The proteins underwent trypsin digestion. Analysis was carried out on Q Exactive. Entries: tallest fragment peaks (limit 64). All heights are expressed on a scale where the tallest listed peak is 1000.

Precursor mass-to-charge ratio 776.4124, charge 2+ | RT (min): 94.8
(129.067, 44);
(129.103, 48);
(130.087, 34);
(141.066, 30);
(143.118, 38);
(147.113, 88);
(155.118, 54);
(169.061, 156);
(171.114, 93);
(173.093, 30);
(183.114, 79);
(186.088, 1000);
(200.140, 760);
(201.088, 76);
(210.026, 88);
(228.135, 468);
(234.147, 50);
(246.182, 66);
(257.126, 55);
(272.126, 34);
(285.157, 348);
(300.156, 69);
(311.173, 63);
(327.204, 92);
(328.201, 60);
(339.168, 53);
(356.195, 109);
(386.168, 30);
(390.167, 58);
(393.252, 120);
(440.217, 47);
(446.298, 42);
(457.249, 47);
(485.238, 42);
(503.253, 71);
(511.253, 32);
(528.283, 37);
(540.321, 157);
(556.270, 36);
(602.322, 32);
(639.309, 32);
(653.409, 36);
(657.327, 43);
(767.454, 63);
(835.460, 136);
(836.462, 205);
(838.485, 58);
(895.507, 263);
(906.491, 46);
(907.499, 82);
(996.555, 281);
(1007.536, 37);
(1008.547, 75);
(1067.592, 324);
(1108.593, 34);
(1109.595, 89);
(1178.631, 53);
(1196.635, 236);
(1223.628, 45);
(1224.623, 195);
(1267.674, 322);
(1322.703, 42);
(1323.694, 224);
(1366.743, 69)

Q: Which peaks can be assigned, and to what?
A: 147.113 y1 +K, 246.182 y2 +V, 393.252 y3 +F, 540.321 y4 +F, 653.409 y5 +I, 767.454 y6 +N, 838.485 y7 +A, 895.507 y8 +G, 996.555 y9 +T, 1067.592 y10 +A, 1196.635 y11 +E, 1267.674 y12 +A, 1366.743 y13 +V, 186.088 b2 +GQ, 285.157 b3 +V, 356.195 b4 +A, 485.238 b5 +E, 556.270 b6 +A, 657.327 b7 +T, 129.103 y1-H2O, 130.087 y1-NH3, 1178.631 y11-H2O, 169.061 b2-NH3, 339.168 b4-NH3, 639.309 b7-H2O, 328.201 a4, 528.283 a6, 129.067 int. GA, 143.118 int. VA-CO, 171.114 int. VA, 173.093 int. AT, 200.140 int. QV-CO, 201.088 int. AE, 228.135 int. QV, 272.126 int. AEA, 300.156 int. VAE

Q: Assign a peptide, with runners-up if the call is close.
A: GQVAEATGANIFFVK
Probability: 0.99